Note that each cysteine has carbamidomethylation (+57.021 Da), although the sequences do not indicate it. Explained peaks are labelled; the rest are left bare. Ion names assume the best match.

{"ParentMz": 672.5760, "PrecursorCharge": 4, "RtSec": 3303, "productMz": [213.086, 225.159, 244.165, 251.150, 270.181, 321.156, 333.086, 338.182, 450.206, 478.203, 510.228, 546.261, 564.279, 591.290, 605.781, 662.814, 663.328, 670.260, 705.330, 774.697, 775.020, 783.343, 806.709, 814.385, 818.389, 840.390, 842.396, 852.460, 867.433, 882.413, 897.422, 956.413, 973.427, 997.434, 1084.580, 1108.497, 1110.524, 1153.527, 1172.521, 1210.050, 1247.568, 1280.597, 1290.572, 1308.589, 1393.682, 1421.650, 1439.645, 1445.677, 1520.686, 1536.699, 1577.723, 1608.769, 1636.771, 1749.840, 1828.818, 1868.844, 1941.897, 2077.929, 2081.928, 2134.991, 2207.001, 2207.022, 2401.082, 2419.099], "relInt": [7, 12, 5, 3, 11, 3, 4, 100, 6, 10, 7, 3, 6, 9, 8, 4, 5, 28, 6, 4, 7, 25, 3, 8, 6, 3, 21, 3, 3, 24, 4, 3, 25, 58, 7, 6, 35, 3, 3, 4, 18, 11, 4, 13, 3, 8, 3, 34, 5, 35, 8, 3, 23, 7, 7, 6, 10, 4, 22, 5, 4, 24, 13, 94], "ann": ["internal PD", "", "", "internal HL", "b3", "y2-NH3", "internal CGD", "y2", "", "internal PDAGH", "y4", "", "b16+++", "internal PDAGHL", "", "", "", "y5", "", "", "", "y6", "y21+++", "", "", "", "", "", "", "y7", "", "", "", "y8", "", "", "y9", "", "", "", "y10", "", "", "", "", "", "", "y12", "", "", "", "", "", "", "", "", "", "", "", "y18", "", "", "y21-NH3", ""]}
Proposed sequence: GLVPDAGHLNHMPTHLDVICGDYR [99%]
Modifications: only the fixed ones; Intensity explained: 47%; Cleavages seen: 11 of 23; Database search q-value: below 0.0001; From protein: TPR domain protein (SMACR_09518, A0A8S8ZQ85); Observed mass: 2686.275 Da

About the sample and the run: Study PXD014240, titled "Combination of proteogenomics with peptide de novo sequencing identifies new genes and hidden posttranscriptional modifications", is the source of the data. The biological source of the sample is Sordaria macrospora. Sample details: strain: R19027 (wild type); genotype: wild type; genome: PRJNA391581; material: mycelium; time: 7 days; medium: BMM liquid medium; method: trypsin digestion, pH 8. Proteins were subjected to digestion with trypsin.